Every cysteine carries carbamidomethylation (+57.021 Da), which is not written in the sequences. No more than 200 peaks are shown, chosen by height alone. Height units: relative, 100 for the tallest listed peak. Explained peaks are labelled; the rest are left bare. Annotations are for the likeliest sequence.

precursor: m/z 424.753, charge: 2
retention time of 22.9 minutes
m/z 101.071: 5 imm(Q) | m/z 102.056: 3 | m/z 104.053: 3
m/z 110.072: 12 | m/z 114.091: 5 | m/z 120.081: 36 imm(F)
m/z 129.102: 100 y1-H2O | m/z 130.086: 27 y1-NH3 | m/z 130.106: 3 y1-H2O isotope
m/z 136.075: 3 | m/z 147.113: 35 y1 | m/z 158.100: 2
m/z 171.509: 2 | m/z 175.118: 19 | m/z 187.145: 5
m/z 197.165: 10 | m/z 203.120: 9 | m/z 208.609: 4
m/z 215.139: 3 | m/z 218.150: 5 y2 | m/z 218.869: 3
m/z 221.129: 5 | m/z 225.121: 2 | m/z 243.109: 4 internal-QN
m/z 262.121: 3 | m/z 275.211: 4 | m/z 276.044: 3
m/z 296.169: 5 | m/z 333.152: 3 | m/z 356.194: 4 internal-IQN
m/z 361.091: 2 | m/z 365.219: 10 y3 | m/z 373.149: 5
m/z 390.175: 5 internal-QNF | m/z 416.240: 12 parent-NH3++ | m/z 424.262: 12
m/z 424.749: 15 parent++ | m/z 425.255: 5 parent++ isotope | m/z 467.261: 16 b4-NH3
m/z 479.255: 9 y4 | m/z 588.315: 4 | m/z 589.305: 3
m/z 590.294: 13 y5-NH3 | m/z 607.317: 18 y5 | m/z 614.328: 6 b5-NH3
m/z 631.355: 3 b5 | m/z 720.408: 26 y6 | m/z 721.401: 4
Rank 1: KIQNFAK
Confidence: 99%
Molecular formula: C39H65N11O10; Bonds covered: 6 of 6; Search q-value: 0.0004; From protein: Probable ATP-dependent RNA helicase DDX41 (DDX41, Q9UJV9); Residues: 381-387; Species: Homo sapiens; Measured neutral mass: 847.491 Da

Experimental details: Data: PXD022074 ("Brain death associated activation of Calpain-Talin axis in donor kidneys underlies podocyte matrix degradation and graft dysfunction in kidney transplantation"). The sample was prepared from Homo sapiens. Experimental condition: run type: fraction series; material: kidney cortex biopsy, pooled; fraction: gel slice 10. Proteins were digested with trypsin. Note that the instrument was Q Exactive HF.